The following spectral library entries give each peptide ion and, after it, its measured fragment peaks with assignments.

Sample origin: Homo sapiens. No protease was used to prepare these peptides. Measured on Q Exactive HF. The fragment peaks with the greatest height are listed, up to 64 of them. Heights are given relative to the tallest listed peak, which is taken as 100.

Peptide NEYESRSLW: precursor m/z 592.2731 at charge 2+
[83.47, 4]
[83.68, 22]
[83.68, 31]
[83.69, 18]
[84.04, 8] [imm E-H2O]
[86.10, 10] [imm L/I]
[87.06, 4] [a1]
[88.04, 6]
[93.17, 7]
[97.95, 4]
[98.28, 4]
[102.06, 10] [imm E]
[105.04, 4]
[105.17, 6]
[119.67, 5]
[120.08, 8]
[129.10, 4]
[129.24, 8]
[130.73, 12]
[130.74, 10]
[130.75, 44]
[130.77, 23]
[136.08, 16] [imm Y]
[159.09, 6] [imm W]
[159.32, 4]
[166.09, 5]
[169.51, 4]
[171.08, 5]
[180.67, 4]
[185.06, 5]
[188.07, 23]
[189.12, 4]
[199.07, 6]
[205.10, 18] [y1]
[210.60, 6]
[210.61, 5]
[216.10, 26] [a2]
[226.08, 20] [b2-H2O]
[244.09, 29] [b2]
[262.14, 6]
[299.99, 4]
[303.67, 6]
[309.18, 11]
[407.16, 9] [b3]
[437.47, 6]
[523.00, 5]
[523.04, 8]
[581.81, 7]
[583.39, 7]
[648.35, 18] [y5]
[774.60, 6]
[777.39, 55] [y6]
[790.24, 7]
[820.38, 9]
[893.49, 8]
[940.45, 100] [y7]
[979.45, 12] [b8]
[1079.48, 11]
[1083.78, 8]
[1182.64, 52]
Assignment confidence: 99%